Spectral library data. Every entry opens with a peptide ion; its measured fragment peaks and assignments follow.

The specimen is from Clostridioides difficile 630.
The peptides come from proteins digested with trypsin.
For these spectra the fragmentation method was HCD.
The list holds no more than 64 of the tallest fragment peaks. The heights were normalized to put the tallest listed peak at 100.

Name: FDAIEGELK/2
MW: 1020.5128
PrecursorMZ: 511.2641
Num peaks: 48
103.055 4
120.081 100 F immonium
129.103 4 y1-H2O
130.087 3 y1-NH3
136.076 8
147.113 7 y1
151.574 2
157.134 3 internal AI-CO
161.522 2
171.113 2
185.130 2 internal AI
185.165 8
187.071 2 internal DA
191.118 4
213.160 2
215.139 2
217.097 21
234.369 2
235.108 20 a2
235.143 2
260.197 15 y2
263.060 2
263.102 39 b2
277.114 2
288.135 2
298.104 2 internal EGE-H2O
300.156 2 internal DAI
316.114 4 internal EGE
323.147 21
334.141 13 b3
372.196 2
401.218 3
411.188 2
428.226 46
446.263 16 y4
449.226 3
488.280 3
500.235 2
521.134 2
557.295 4 y5-H2O
575.304 28 y5
601.368 2
688.388 11 y6
747.376 9
759.427 27 y7
807.310 2
811.379 9
874.453 22 y8
Confidence: 99%

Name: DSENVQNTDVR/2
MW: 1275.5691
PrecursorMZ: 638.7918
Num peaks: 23
102.055 19 E immonium
152.320 9
175.072 19 a2
175.119 19 y1
181.976 9
203.066 13 b2
266.761 10
274.188 100 y2
314.098 17 b3-H2O
439.465 10
490.260 10 y4
495.309 11
545.220 15 b5
556.535 41
594.292 22
604.304 57 y5
732.367 94 y6
831.427 14 y7
832.430 17
945.485 12
946.466 42
1208.326 11
1287.259 10
Confidence: 99%

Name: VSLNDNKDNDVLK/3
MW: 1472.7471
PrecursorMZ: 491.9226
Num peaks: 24
111.642 16
129.102 83 y1-H2O
130.086 64 y1-NH3
136.076 19
147.113 58 y1
159.113 33 a2
173.128 100 internal SL-CO
185.129 17
187.107 25 b2
201.123 19 internal SL
215.061 16
230.077 17 internal ND
240.529 15
244.165 64
260.196 39 y2
270.996 16
579.272 19 y10-NH3++
587.788 37 y10++
588.345 19
644.324 20 y11++
687.843 95 y12++
703.363 33 y6
1022.214 18
1317.860 17
Confidence: 99%

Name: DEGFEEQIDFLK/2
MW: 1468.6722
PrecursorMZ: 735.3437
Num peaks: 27
101.034 12
102.055 19 E immonium
117.217 12
120.081 69 F immonium
159.888 13
177.102 58
181.063 17
199.070 13
217.082 100 a2
242.439 14
245.077 64 b2
247.144 13
302.098 97 b3
317.768 12
407.263 20 y3
432.664 13
513.094 13
522.290 25 y4
680.418 16
763.437 18 y6
764.437 20
892.475 26 y7
920.883 15
1021.520 64 y8
1022.518 88
1225.597 19 y10
1226.621 19
Confidence: 99%

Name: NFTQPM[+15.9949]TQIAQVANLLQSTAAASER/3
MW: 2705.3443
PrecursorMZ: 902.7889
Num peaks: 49
104.880 6
113.819 6
117.141 5
154.215 5
162.059 6
167.224 5
175.119 7 y1
186.087 7 internal AN
200.103 5 internal AQ
200.141 6
230.112 7 internal TQ
234.124 35 a2
262.119 43 b2
273.294 5
276.360 5
280.003 5
299.170 10 internal AQV
345.155 31 b3-H2O
363.163 7 b3
391.197 8 y3
451.721 6 y9-H2O++
456.190 8
462.231 10 y4
473.215 18 b4-H2O
474.203 25 b4-NH3
491.222 18 b4
533.266 34 y5
587.284 20 y6-NH3
604.305 30 y6
646.605 5
658.321 5 internal PM[+15.9949]TQIA
688.335 9 y7-NH3
705.352 23 y7
786.383 9
792.383 72 y8
885.439 7
920.443 100 y9
965.419 6
1033.523 78 y10
1034.540 35
1146.624 6 y11
1147.614 7
1183.604 25
1184.624 9
1260.648 23 y12
1276.593 9 b11
1279.633 6
1331.676 20 y13
2493.935 8
Confidence: 99%